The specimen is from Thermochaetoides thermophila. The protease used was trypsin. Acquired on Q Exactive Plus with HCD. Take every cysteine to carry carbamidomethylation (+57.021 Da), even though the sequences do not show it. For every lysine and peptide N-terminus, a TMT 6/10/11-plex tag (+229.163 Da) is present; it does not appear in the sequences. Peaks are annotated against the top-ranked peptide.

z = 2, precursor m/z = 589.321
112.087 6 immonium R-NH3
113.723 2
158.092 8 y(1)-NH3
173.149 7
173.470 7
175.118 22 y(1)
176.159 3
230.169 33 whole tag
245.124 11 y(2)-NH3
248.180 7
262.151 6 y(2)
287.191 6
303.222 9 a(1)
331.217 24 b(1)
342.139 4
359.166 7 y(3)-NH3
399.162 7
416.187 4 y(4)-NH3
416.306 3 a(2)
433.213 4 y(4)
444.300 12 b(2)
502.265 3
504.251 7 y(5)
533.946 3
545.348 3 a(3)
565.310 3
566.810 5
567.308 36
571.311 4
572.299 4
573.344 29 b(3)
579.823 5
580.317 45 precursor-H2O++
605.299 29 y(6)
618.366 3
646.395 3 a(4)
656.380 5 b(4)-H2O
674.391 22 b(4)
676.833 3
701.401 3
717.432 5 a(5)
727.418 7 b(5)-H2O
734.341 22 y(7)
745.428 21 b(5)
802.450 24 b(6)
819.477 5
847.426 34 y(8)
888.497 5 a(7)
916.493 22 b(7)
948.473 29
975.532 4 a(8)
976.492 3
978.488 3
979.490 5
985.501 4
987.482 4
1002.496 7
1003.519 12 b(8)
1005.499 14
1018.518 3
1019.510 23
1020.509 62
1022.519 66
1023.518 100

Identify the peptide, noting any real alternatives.
TIETAGNSR
Probability correct: 0.99

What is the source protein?
Putative recessive suppressor of secretory protein (CTHT_0073800, G0SHY3, Chaetomium thermophilum), residues 375 to 383.

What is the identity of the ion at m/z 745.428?
Identity of m/z 745.428: b(5) - the first 5 residues (TIETA), charge 1+.

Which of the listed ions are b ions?
b1, b2, b3, b4, b5, b6, b7 and b8.

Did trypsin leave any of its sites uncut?
No site was missed.